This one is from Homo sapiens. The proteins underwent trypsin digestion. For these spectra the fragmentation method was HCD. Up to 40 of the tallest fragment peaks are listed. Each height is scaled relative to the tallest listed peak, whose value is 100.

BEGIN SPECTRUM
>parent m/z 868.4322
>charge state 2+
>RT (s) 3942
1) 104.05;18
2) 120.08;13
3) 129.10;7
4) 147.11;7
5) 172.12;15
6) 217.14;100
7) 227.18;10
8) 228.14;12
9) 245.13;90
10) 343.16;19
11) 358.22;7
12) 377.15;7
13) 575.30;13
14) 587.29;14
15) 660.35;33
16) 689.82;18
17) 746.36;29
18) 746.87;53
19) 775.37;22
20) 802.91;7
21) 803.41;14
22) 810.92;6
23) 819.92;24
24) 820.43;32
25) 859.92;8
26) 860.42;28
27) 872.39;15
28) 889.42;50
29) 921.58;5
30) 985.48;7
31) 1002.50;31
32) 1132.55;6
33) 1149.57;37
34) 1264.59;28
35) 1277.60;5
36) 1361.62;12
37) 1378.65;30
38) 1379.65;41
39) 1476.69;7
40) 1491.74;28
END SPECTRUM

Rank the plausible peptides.
MLLNDFLNDQNRDK, probability 99%

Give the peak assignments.
104.05 [imm. M]; 120.08 [imm. F]; 129.10 [y1-H2O]; 147.11 [y1]; 217.14 [a2]; 227.18 [internal LL]; 228.14 [internal LN]; 245.13 [b2]; 343.16 [internal LND]; 358.22 [b3]; 377.15 [internal NDF]; 575.30 [y9^2]; 587.29 [b5]; 660.35 [y5]; 689.82 [y11^2]; 746.36 [y12^2]; 775.37 [y6]; 802.91 [y13^2]; 859.92 [p-NH3^2]; 872.39 [y7-NH3]; 889.42 [y7]; 985.48 [y8-NH3]; 1002.50 [y8]; 1132.55 [y9-NH3]; 1149.57 [y9]; 1264.59 [y10]; 1361.62 [y11-NH3]; 1378.65 [y11]; 1379.65 [y11 13C]; 1491.74 [y12]

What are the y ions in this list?
y1, y5, y6, y7, y8, y9, y10, y11, y12 and y13.